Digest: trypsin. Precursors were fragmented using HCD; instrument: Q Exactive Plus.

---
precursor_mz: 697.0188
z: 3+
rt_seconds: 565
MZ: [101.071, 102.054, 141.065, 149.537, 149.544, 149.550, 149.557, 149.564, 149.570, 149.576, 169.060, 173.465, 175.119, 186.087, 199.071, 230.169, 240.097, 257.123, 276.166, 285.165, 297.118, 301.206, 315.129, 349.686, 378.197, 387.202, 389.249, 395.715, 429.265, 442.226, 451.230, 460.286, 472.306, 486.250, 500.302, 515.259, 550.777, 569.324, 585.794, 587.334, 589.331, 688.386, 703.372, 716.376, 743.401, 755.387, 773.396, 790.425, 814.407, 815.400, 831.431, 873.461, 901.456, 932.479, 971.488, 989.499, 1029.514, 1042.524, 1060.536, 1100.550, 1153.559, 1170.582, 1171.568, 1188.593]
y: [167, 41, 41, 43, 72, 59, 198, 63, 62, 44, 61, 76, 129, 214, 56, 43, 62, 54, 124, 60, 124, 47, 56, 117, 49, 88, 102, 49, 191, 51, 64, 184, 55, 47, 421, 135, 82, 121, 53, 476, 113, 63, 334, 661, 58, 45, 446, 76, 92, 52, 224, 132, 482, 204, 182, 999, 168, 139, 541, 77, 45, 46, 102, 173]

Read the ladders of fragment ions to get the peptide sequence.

The neutral mass is 2088.035 Da for the 3+ precursor at m/z 697.0188.

y fragments, read from the C-terminus, starting with one water and one proton (19.018):
y1 175.119: +156.101 = R
y2 276.166: +101.047 = T
y3 389.249: +113.083 = L/I
y4 460.286: +71.037 = A
y5 589.331: +129.045 = E
y6 703.372: +114.041 = N
y7 831.431: +128.059 = Q
y8 932.479: +101.048 = T
y9 989.499: +57.020 = G
y10 1060.536: +71.037 = A
y11 1188.593: +128.057 = Q
Delta mass, final y ion to intact peptide (MH+): 900.45 = a gap of unknown composition

b ions, from the N-terminus, starting at a proton (1.007):
b1 301.206: +300.199 = A with the terminal +229.16
b2 429.265: +128.059 = Q
b3 500.302: +71.037 = A
b4 587.334: +87.032 = S
b5 716.376: +129.042 = E
b6 773.396: +57.020 = G
b7 901.456: +128.060 = Q
b8 1029.514: +128.058 = Q
b9 1100.550: +71.036 = A

The peptide matched here is [+229.1629]-AQASEGQQAGTQNEALTR; its mass is calculated as 2088.040 Da. The steps do not tell L from I, so the letters chosen there are not shown by the ladders.

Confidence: 0.99
Matched peaks:
101.071 immonium Q
102.054 immonium E
175.119 y1
186.087 int(GQ)
230.169 intact tag
257.123 int(QQ)
276.166 y2
297.118 int(EGQ-H2O)
301.206 b1
315.129 int(EGQ)
389.249 y3
429.265 b2
460.286 y4
472.306 a3
486.250 y9-H2O++
500.302 b3
569.324 b4-H2O
585.794 y11-H2O++
587.334 b4
589.331 y5
688.386 a5
703.372 y6
716.376 b5
755.387 b6-H2O
773.396 b6
814.407 y7-NH3
831.431 y7
873.461 a7
901.456 b7
932.479 y8
971.488 y9-H2O
989.499 y9
1029.514 b8
1042.524 y10-H2O
1060.536 y10
1100.550 b9
1170.582 y11-H2O
1171.568 y11-NH3
1188.593 y11